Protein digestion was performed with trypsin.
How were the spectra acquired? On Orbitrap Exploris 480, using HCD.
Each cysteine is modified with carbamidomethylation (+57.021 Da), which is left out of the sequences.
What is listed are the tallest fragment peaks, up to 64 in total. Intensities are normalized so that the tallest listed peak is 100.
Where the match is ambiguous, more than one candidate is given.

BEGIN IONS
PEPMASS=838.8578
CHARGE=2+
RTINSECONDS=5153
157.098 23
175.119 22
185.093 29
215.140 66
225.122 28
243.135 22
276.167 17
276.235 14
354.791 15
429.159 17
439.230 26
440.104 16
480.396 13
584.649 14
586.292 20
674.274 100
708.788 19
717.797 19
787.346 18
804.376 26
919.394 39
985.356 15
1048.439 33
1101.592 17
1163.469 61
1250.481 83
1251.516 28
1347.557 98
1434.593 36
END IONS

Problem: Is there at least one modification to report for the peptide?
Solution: Yes, this peptide has dioxidation on W9.

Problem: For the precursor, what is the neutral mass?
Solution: 1675.701 Da, which is the difference m/z − 1.00728 multiplied by 2.

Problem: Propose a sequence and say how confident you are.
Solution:
1. ELSPSDEDW(+31.99)FYTR [highly likely, 90%]

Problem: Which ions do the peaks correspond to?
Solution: 674.274 is y10^2+; 1347.557 is y10; 1250.481 is y9; 215.140 is a2; 1163.469 is y8; 919.394 is y6; 1434.593 is y11; 1048.439 is y7; 185.093 is int. SP; 225.122 is b2-18; 804.376 is y5; 439.230 is y3; 157.098 is int. SP-28; 243.135 is b2; 175.119 is y1; 586.292 is y4; 717.797 is y11^2+; 708.788 is y11-18^2+; 787.346 is y5-17; 429.159 is int. PSDE; 276.167 is y2